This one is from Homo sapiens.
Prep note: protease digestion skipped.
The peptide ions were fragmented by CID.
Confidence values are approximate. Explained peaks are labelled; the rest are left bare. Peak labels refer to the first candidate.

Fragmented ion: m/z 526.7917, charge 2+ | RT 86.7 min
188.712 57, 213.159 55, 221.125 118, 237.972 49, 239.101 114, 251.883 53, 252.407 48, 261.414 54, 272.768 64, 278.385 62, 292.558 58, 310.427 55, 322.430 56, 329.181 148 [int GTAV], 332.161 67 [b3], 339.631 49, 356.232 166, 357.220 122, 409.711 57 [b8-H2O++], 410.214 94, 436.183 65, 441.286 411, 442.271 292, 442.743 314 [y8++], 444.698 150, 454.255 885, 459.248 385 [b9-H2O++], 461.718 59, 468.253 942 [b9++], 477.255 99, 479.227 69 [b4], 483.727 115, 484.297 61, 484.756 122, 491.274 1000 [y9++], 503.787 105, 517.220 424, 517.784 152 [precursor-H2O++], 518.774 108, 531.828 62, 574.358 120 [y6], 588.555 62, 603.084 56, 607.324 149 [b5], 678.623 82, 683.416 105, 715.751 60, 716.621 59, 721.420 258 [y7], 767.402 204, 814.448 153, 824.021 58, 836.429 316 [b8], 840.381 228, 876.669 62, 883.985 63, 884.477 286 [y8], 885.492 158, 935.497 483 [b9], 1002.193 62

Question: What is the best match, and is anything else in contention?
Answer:
  APYFKGTAVV [firm]